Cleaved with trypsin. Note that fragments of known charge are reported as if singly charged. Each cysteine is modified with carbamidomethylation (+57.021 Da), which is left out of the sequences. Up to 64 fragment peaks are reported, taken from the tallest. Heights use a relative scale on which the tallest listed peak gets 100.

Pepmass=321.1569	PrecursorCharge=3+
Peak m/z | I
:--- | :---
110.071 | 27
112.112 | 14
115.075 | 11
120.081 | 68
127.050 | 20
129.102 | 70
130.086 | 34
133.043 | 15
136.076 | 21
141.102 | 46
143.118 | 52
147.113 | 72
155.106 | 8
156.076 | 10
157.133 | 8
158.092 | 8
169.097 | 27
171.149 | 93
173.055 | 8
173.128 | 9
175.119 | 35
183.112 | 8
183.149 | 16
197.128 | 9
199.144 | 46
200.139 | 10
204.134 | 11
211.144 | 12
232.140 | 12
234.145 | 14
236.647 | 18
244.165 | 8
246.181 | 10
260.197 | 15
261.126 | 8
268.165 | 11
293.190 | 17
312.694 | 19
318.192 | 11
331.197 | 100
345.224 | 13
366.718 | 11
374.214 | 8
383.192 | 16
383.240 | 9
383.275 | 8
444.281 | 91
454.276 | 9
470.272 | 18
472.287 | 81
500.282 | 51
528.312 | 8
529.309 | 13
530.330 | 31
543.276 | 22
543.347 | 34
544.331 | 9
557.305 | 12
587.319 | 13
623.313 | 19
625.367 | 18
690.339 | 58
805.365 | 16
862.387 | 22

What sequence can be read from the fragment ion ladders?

The precursor ion (m/z 321.1569, charge 3+) has a neutral mass of 960.449 Da.

From the C-terminus, the y series, with water plus one proton (19.018) as its origin:
y1 147.113: +128.095 = K
y2 246.181: +99.068 = V
y3 383.240: +137.059 = H
y4 543.276: +160.036 = C(+57.02)
y5 690.339: +147.063 = F
y6 805.365: +115.026 = D
y7 862.387: +57.022 = G
Difference between MH+ and the last y ion: 99.07 = V

The matched peptide reads VGDFCHVK and has a calculated mass of 960.449 Da.

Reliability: high, 99%
Assigned peaks:
147.11 → y1
246.18 → y2
383.24 → y3
543.28 → y4
690.34 → y5
805.37 → y6
862.39 → y7
130.09 → y1-17
129.10 → a2
110.07 → immonium H
120.08 → immonium F
133.04 → immonium C(cam)